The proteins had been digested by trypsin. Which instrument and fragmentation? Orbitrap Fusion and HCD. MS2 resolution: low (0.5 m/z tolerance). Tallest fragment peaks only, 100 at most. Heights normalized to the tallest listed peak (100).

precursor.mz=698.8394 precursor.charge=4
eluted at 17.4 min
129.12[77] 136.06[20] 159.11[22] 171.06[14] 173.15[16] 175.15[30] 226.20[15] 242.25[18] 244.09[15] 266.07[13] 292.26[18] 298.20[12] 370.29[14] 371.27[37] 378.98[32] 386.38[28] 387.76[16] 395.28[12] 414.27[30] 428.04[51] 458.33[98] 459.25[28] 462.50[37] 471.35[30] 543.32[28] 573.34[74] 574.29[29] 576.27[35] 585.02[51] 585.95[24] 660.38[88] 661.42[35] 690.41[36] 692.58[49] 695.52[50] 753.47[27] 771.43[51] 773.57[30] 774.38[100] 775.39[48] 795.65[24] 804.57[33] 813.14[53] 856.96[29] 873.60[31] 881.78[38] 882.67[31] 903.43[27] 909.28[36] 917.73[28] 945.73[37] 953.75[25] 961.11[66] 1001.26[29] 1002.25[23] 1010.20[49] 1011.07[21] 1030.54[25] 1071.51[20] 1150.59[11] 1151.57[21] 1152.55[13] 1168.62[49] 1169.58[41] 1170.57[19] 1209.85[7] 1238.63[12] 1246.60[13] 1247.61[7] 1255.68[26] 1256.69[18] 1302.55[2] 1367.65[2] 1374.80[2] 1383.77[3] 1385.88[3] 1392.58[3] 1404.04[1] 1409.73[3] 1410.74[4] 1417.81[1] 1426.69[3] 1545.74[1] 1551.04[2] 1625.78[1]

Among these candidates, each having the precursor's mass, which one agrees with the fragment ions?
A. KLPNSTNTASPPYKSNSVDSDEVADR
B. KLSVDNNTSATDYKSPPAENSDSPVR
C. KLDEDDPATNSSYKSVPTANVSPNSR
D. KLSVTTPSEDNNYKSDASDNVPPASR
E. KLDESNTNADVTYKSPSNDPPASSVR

Chosen: B (KLSVDNNTSATDYKSPPAENSDSPVR). b and y ions matched: 5 for A, 31 for B, 11 for C, 8 for D and 10 for E.

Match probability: 99%
Labelled peaks: Imm-Y (136.06) | y1 (175.15) | b2 (242.25) | y3 (371.27) | b7^2+ (386.38) | y7^2+ (387.76) | y4 (458.33) | y4 isotope (459.25) | b5 (543.32) | y5 (573.34) | y5 isotope (574.29) | y11^2+ (585.02) | y6 (660.38) | y6 isotope (661.42) | y13^2+ (692.58) | b7-H2O (753.47) | b7 (771.43) | y7 (774.38) | y7 isotope (775.39) | b15^2+ (813.14) | y16^2+ (881.78) | y8 (903.43) | y17^2+ (917.73) | b18^2+ (945.73) | y18^2+ (961.11) | b19-H2O^2+ (1001.26) | b19^2+ (1010.20) | b10 (1030.54) | y10 (1071.51) | y11-H2O (1150.59) | y11-NH3 (1151.57) | y11-NH3 isotope (1152.55) | y11 (1168.62) | y11 isotope (1169.58) | y12-NH3 (1238.63) | b12 (1246.60) | b12 isotope (1247.61) | y12 (1255.68) | y12 isotope (1256.69) | y13 (1383.77) | b13-NH3 (1392.58) | b13 (1409.73)